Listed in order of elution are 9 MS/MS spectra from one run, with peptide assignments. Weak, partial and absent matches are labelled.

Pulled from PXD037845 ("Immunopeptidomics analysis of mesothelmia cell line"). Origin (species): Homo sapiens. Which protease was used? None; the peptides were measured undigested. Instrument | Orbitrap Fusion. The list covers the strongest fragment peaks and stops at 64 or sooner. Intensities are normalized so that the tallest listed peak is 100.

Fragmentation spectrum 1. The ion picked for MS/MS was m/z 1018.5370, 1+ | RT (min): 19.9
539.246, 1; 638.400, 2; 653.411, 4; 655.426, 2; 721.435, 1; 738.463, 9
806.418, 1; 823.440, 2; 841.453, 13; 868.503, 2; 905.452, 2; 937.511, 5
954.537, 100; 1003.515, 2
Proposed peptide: SEM[Oxidation]PAAKRL (60%)
Peak labels: b6-CH4SO (539.246), y6-NH3 (638.400), y6 (655.426), y7-CH4SO (738.463), b8-CH4SO (823.440), parent-CH4SO (954.537)

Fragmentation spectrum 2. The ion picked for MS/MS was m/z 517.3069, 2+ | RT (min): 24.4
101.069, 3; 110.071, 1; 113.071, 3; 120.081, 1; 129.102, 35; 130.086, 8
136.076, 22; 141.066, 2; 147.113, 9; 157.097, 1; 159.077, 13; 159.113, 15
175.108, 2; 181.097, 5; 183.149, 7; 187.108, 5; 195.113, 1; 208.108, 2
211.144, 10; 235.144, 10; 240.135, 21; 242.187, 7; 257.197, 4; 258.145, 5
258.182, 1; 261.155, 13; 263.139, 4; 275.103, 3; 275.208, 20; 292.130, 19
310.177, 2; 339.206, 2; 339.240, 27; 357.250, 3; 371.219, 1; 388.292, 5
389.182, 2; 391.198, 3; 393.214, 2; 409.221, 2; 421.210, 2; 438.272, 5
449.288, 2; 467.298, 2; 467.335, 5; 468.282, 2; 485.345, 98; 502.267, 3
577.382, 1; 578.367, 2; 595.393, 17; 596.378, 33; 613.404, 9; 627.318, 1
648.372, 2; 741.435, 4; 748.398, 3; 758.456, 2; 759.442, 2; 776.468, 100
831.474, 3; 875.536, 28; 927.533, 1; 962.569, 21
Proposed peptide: ASVYQPLKK (99%)
Formula: C48H80N12O13 | Mass error: +2.4 ppm | From protein: Macoilin (MACO1, Q8N5G2) | Protein positions: 656-664 | Organism: Homo sapiens
Peak labels: y1-H2O (129.102), y1-NH3 (130.086), Y immonium (136.076), b2-H2O (141.066), y1 (147.113), b2 (159.077), internal SV-CO (159.113), internal PL-CO (183.149), internal SV (187.108), internal PL (211.144), internal VY-CO (235.144), b3-H2O (240.135), internal LK (242.187), y2-H2O (257.197), b3 (258.145), y2-NH3 (258.182), internal VY (263.139), y2 (275.208), internal YQ (292.130), internal QPL (339.206), internal PLK (339.240), y3 (388.292), internal YQP (389.182), internal VYQ (391.198), a4 (393.214), b4 (421.210), y7^2 (438.272), internal QPLK (467.298), y4-H2O (467.335), y4 (485.345), internal YQPL (502.267), y5-NH3 (596.378), y5 (613.404), y6-NH3 (759.442), y6 (776.468), y7 (875.536), y8 (962.569)

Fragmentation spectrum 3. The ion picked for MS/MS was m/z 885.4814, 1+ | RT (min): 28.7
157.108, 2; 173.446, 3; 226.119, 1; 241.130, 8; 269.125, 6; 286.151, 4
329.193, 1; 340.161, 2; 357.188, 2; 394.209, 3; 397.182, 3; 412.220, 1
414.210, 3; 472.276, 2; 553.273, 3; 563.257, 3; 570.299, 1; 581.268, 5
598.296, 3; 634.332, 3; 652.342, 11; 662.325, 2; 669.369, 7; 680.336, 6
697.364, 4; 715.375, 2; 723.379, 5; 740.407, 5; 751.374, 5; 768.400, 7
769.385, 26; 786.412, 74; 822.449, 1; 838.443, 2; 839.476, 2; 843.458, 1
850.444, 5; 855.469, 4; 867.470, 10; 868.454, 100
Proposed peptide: REAGPSVAV (99%)
Formula: C37H64N12O13 | Mass error: +2.9 ppm | From protein: Plakophilin-2 (PKP2, Q99959) | Protein positions: 302-310 | Organism: Homo sapiens
Peak labels: internal AGP (226.119), b2 (286.151), a3 (329.193), b3 (357.188), b4-NH3 (397.182), b4 (414.210), y5 (472.276), a6 (570.299), b6-NH3 (581.268), b6 (598.296), a7 (669.369), b7-NH3 (680.336), b7 (697.364), a8 (740.407), b8-NH3 (751.374), b8 (768.400), parent-H2O (867.470), parent-NH3 (868.454)

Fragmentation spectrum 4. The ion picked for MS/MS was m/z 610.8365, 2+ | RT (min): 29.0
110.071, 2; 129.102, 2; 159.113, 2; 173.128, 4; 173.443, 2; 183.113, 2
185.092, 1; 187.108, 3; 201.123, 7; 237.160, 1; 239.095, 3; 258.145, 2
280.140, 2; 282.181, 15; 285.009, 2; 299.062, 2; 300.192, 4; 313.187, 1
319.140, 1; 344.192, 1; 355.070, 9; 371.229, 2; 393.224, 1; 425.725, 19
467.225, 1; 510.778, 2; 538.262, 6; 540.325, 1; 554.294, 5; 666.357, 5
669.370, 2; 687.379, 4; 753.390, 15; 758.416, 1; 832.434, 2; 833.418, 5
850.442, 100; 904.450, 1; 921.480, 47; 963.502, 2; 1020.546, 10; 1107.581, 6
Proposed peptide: LSVAPSKAREY (99%)
Formula: C54H89N15O17 | Mass error: +1.9 ppm | From protein: MICOS complex subunit MIC13 (MICOS13, Q5XKP0) | Protein positions: 95-105 | Organism: Homo sapiens
Peak labels: internal SV-CO (159.113), a2 (173.128), b2-H2O (183.113), internal PS (185.092), internal SV (187.108), b2 (201.123), internal SVA (258.145), b3-H2O (282.181), b3 (300.192), internal PSK (313.187), b4 (371.229), y7^2 (425.725), y3 (467.225), y9^2 (510.778), y4 (538.262), internal PSKAR (540.325), y10^2 (554.294), y5 (666.357), internal PSKARE (669.370), y6 (753.390), y7-H2O (832.434), y7-NH3 (833.418), y7 (850.442), y8-NH3 (904.450), y8 (921.480), y9 (1020.546), y10 (1107.581)

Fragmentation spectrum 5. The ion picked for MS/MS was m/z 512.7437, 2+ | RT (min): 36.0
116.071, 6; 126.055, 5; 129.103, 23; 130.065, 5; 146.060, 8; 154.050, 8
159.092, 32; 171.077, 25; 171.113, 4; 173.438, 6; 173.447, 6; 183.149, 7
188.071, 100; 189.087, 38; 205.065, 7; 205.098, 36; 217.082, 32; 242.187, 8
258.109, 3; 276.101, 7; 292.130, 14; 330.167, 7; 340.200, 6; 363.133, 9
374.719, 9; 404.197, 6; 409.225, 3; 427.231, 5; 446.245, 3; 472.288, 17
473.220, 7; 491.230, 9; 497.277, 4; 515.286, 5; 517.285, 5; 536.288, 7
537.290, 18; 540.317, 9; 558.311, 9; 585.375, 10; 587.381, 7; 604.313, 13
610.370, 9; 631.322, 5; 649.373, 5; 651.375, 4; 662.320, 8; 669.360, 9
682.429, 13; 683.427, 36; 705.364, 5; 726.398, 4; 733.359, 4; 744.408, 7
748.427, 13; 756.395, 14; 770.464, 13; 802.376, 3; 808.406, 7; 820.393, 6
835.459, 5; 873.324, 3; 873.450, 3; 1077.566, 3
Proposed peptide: SELKGM[Oxidation]ASW (99%)
Formula: C44H69N11O15S | Mass error: +3.2 ppm | From protein: Anaphase-promoting complex subunit 4 (ANAPC4, Q9UJX5) | Protein positions: 364-372 | Organism: Homo sapiens
Peak labels: W immonium (159.092), a2 (189.087), y1 (205.098), b2 (217.082), internal GM[Oxidation]A (276.101), y2 (292.130), b3 (330.167), internal GM[Oxidation]AS (363.133), internal KGM[Oxidation]A (404.197), internal LKGM[Oxidation] (446.245), b5-H2O (497.277), b5 (515.286), y6-CH4SO (631.322), b6 (662.320), b7-CH4SO (669.360), a7 (705.364), b7 (733.359), y7-CH4SO (744.408), b8-CH4SO (756.395), b8-H2O (802.376), y7 (808.406), b8 (820.393), y8-CH4SO (873.450)

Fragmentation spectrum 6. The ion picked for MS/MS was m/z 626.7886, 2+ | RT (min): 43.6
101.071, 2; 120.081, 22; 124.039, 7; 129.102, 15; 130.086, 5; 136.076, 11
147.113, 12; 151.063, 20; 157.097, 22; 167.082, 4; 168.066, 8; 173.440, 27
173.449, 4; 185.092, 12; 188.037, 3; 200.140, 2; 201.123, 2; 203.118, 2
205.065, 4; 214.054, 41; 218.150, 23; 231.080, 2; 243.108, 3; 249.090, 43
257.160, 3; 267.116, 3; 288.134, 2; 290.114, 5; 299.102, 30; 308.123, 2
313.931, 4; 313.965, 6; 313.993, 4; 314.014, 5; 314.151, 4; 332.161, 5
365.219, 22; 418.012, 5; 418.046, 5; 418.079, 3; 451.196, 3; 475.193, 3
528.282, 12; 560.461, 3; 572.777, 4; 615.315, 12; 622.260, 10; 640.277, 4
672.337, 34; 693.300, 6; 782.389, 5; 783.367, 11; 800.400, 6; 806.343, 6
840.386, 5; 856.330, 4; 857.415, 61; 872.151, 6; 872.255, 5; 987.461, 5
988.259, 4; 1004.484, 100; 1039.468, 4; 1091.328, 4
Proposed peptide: TM[Oxidation]FGQGSYFAK (99%)
Formula: C57H81N13O17S | Mass error: +2.6 ppm | From protein: Protein mono-ADP-ribosyltransferase TIPARP (TIPARP, Q7Z3E1) | Protein positions: 557-567 | Organism: Homo sapiens
Peak labels: Q immonium (101.071), F immonium (120.081), y1-H2O (129.102), y1-NH3 (130.086), Y immonium (136.076), y1 (147.113), b2-CH4SO (185.092), y2-H2O (200.140), y2-NH3 (201.123), y2 (218.150), b2-H2O (231.080), internal GQG (243.108), b2 (249.090), internal GSY-H2O (290.114), internal GSY (308.123), b3-CH4SO (332.161), y3 (365.219), y4 (528.282), y5 (615.315), y6 (672.337), y7-H2O (782.389), y7-NH3 (783.367), y7 (800.400), y8-NH3 (840.386), y8 (857.415), y9-NH3 (987.461), y9 (1004.484)

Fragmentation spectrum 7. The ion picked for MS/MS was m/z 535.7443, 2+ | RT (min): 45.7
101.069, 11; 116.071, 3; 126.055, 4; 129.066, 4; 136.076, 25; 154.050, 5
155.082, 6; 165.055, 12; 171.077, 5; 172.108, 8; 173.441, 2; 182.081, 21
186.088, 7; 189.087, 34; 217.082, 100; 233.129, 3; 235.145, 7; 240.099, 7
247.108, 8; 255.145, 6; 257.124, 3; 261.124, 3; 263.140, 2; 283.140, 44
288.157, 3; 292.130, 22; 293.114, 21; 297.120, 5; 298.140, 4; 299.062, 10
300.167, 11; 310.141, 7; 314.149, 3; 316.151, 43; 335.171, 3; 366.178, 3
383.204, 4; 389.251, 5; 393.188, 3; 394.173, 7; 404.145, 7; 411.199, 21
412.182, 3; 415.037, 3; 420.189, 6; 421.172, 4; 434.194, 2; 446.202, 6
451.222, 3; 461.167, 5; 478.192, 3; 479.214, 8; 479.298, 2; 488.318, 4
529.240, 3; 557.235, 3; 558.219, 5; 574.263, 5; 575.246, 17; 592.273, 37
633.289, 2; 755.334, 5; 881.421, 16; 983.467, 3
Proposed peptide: SEVYPGQQY (99%)
Formula: C48H67N11O17 | Mass error: +2.2 ppm | From protein: Zinc finger MIZ domain-containing protein 2 (ZMIZ2, Q8NF64) | Protein positions: 270-278 | Organism: Homo sapiens
Peak labels: Q immonium (101.069), Y immonium (136.076), internal PG (155.082), y1 (182.081), internal GQ (186.088), a2 (189.087), b2 (217.082), internal YP-CO (233.129), internal VY-CO (235.145), internal QQ (257.124), internal YP (261.124), internal VY (263.140), internal PGQ (283.140), a3 (288.157), y2-H2O (292.130), y2-NH3 (293.114), b3-H2O (298.140), y2 (310.141), b3 (316.151), internal PGQQ (411.199), y3-H2O (420.189), y3-NH3 (421.172), internal YPGQ (446.202), a4 (451.222), y4-NH3 (478.192), b4 (479.214), y5-NH3 (575.246), y5 (592.273), b6 (633.289), y6 (755.334)

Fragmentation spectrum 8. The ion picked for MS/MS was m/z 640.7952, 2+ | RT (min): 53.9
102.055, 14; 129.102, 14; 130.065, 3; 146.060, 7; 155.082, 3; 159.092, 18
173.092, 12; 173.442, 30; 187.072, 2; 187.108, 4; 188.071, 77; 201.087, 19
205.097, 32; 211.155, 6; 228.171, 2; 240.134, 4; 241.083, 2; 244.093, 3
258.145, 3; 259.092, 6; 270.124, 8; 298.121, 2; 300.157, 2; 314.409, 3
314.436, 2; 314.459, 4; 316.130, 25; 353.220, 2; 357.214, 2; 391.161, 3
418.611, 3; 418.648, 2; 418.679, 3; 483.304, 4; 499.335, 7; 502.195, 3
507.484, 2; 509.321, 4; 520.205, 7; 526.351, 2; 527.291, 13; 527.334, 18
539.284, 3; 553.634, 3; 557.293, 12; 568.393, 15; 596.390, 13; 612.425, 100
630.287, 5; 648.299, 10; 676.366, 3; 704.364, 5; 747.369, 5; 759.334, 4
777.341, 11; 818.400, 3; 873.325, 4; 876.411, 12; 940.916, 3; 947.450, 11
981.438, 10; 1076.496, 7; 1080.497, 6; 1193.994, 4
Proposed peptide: AEVKEFGGEEW (99%)
Formula: C58H81N13O20 | Mass error: +2.9 ppm | From protein: Unconventional myosin-IXa (MYO9A, B2RTY4) | Protein positions: 64-74 | Organism: Homo sapiens
Peak labels: E immonium (102.055), W immonium (159.092), a2 (173.092), b2 (201.087), y1 (205.097), internal GGE (244.093), b3 (300.157), y2-H2O (316.130), internal EVK (357.214), internal EFGG (391.161), y4-H2O (502.195), y4 (520.205), b5-H2O (539.284), b5 (557.293), a6 (676.366), b6 (704.364), b8 (818.400), b9 (947.450), y8 (981.438), b10 (1076.496), y9 (1080.497)

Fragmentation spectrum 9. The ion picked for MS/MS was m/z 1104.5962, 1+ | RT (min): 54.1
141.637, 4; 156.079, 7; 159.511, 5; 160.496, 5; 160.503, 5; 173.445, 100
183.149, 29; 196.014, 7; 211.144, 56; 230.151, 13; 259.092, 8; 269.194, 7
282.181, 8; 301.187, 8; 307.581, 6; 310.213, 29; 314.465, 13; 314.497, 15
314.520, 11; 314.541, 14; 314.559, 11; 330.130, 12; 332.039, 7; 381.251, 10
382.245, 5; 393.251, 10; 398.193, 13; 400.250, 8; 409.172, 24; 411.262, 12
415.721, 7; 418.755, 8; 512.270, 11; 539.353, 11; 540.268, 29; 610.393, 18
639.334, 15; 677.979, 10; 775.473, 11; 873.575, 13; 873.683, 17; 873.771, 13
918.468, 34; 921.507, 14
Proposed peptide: EEAPLVTKAF (90%)
Formula: C51H81N11O16 | Mass error: +2.4 ppm | From protein: Tether containing UBX domain for GLUT4 (ASPSCR1, Q9BZE9) | Protein positions: 367-376 | Organism: Homo sapiens
Peak labels: b2 (259.092), b3 (330.130), a5 (512.270), b5 (540.268), b6 (639.334), y7 (775.473), b9-H2O (921.507)